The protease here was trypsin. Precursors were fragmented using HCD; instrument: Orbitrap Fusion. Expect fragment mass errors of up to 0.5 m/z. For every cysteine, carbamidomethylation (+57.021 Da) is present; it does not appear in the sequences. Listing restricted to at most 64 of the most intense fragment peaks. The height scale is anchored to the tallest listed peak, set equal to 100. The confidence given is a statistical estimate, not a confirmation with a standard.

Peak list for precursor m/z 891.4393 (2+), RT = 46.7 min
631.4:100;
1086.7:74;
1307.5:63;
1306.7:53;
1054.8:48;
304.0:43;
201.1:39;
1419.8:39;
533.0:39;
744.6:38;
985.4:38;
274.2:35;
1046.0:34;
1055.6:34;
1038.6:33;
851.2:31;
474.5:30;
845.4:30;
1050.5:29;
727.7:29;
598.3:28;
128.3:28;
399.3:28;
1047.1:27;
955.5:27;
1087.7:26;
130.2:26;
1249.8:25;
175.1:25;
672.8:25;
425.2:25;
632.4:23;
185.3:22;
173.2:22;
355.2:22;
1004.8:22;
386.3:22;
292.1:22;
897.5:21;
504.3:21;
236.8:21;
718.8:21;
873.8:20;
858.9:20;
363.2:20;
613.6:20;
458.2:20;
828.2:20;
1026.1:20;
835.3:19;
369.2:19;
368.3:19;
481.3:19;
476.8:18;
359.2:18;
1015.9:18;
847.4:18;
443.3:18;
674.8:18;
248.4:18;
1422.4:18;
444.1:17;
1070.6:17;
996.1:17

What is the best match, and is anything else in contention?
GM(ox)SALGYTLQLPTEER
Est. probability: 99%
Other candidates: none

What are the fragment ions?
mz,ion
631.4,y5
1086.7,y9
1306.7,y11
304.0,y2
1419.8,y12
533.0,b6
744.6,y6
985.4,y8
274.2,b3-H2O
1038.6,b10
1087.7,y9+i
1249.8,y10
175.1,y1
632.4,y5+i
292.1,b3
363.2,b4
458.2,b5-H2O

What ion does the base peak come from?
The m/z 631.4 peak is y5, meaning the last 5 residues (PTEER), charge 1+.

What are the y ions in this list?
y1, y2, y5, y6, y8, y9, y10, y11 and y12.

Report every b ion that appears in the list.
b3, b4, b6 and b10.